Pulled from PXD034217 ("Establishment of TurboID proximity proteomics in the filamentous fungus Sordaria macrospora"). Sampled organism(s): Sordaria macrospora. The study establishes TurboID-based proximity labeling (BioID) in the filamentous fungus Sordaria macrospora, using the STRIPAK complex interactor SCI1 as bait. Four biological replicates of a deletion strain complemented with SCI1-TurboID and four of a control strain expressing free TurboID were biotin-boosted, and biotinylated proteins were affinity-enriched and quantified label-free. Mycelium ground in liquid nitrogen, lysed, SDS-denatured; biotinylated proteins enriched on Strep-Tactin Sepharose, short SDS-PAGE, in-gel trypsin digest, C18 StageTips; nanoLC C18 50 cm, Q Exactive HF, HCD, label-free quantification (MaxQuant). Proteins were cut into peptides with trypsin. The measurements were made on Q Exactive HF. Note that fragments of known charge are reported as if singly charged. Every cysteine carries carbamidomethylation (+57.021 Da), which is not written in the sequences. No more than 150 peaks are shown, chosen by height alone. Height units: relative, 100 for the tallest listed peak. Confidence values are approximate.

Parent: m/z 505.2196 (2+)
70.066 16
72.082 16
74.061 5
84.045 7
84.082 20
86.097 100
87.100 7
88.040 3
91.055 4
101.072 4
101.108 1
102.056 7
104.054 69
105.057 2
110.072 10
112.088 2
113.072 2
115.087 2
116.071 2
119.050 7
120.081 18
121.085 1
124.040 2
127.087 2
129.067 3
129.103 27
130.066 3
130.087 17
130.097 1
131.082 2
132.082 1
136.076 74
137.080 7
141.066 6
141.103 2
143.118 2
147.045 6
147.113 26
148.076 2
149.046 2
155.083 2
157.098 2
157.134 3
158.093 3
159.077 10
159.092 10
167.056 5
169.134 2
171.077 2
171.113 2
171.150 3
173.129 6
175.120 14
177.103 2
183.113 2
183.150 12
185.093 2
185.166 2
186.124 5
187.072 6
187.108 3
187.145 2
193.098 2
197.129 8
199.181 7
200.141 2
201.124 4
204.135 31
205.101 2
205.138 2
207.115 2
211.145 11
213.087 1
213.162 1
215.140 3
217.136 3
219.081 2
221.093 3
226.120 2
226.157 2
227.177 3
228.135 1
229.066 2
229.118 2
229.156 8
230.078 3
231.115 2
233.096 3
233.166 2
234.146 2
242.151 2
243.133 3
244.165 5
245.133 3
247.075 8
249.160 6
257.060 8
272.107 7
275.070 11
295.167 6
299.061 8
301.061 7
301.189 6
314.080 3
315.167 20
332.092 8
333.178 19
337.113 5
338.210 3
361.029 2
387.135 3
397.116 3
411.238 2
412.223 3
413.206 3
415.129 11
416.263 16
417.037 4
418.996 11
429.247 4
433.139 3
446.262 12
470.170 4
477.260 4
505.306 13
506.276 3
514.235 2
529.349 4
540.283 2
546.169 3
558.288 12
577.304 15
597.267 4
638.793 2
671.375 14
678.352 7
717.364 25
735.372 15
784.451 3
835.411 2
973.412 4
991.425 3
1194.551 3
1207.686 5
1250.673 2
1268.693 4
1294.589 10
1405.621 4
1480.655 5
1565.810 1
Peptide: [Formyl]-DMGTMIEGK [85%] / something else [15%]
Mods: formylation on the N-terminus
Chemical formula: C40H68N10O16S2
Error: -1.0 ppm
Backbone bonds with an ion: 7 of 8
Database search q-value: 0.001
Organism: Sordaria macrospora
Fragment annotation: imm T = 74.061, imm E-H2O = 84.045, imm K-NH3 = 84.082, imm L/I = 86.097, imm L/I M+1 = 87.100, imm D = 88.040, imm K = 101.108, imm E = 102.056, imm M = 104.054, imm M M+1 = 105.057, y1-H2O = 129.103, y1-NH3 = 130.087, int. GT-CO = 131.082, int. GT-H2O = 141.066, y1 = 147.113, int. GT = 159.077, y2-H2O = 186.124, int. EG = 187.072, y2-NH3 = 187.108, y2 = 204.135, int. TM-CO = 205.101, y2 M+1 = 205.138, int. IE-CO = 215.140, int. MI-CO = 217.136, int. TM = 233.096, int. IE = 243.133, int. MI = 245.133, a2 = 247.075, b2-H2O = 257.060, b2 = 275.070, b3-H2O = 314.080, y3-H2O = 315.167, b3 = 332.092, y3 = 333.178, b4-H2O = 415.129, b4 = 433.139, y4 = 446.262, b5-H2O = 546.169, y5 = 577.304, y6 = 678.352, y7-H2O = 717.364, y7 = 735.372